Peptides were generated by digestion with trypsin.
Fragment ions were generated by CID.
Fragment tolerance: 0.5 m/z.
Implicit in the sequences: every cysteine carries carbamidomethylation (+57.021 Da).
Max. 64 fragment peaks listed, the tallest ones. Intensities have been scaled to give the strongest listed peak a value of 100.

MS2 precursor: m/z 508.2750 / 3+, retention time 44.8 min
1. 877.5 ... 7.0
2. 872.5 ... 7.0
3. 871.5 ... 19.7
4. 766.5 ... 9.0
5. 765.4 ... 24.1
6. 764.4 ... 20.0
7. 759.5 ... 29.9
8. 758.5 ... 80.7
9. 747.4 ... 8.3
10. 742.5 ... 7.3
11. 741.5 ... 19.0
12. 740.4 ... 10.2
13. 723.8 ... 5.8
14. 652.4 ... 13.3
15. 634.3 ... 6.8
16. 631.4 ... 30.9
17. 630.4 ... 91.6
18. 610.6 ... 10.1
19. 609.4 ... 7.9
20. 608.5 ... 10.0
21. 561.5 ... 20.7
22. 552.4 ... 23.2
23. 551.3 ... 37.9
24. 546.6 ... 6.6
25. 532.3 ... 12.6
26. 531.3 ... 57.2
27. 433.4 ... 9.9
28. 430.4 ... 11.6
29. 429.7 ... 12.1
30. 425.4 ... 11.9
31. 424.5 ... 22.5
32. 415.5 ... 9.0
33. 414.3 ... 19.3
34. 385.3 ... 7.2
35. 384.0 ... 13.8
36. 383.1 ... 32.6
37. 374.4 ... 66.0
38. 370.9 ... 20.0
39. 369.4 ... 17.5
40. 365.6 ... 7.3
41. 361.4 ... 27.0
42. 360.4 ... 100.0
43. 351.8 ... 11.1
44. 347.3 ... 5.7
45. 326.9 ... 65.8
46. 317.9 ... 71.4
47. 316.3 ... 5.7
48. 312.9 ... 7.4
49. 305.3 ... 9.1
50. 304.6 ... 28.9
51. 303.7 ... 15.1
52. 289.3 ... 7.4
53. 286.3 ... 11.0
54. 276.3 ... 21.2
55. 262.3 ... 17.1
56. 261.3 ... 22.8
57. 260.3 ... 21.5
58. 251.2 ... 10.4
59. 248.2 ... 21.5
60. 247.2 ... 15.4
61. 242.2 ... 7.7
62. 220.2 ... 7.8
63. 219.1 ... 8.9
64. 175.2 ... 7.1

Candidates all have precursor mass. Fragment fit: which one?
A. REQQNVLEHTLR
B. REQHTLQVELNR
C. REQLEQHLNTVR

Chosen: B (REQHTLQVELNR). Counting the matched b and y ions gives 3 for A, 15 for B and 3 for C.

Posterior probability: 0.99
Ion assignments: 175.2 y_1; 289.3 y_2; 531.3 y_4; 630.4 y_5; 758.5 y_6; 871.5 y_7; 286.3 b_2; 414.3 b_3; 551.3 b_4; 276.3 b_4²⁺; 652.4 b_5; 326.9 b_5²⁺; 765.4 b_6; 383.1 b_6²⁺; 561.5 b_9²⁺; 385.3 y_3-NH3; 741.5 y_6-NH3; 634.3 b_5-H2O; 747.4 b_6-H2O; 374.4 b_6-H2O²⁺; 370.9 y_6-H2O²⁺ or y_9³⁺; 532.3 y_4+i; 631.4 y_5+i; 742.5 y_6-NH3+i; 759.5 y_6+i; 766.5 b_6+i; 872.5 y_7+i